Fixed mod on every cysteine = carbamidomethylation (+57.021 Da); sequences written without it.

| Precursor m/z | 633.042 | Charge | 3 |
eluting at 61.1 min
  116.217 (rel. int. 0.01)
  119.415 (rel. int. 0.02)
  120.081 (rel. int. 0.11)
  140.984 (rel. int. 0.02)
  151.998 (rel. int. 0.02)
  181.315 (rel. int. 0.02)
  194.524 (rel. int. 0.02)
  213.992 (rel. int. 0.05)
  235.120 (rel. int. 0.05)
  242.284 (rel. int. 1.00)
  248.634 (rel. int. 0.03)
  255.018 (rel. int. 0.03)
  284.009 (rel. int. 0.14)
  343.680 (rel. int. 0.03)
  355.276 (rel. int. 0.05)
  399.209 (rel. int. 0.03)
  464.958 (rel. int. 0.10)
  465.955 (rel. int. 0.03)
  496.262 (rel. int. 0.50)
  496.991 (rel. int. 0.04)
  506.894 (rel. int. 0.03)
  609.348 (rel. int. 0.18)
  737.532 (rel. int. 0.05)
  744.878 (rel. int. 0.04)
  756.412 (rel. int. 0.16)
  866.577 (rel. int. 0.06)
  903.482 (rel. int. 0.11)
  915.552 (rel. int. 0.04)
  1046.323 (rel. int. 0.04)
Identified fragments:
mz,ion
120.08,Imm-F
235.12,int PH
248.63,y4^2
399.21,y3
496.26,y4
609.35,y5
737.53,b6
756.41,y6
866.58,b7
903.48,y7
Rank 1: KRILLLEQFFLPHSR - 0.99
Modified residues: none
Formula: C90H145N25O20
Calculated mass: 1896.1098 Da
Share of listed intensity explained: 43%
Organism: Homo sapiens

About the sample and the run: Taxon: Homo sapiens. Proteolysis: trypsin. Fragmentation | HCD.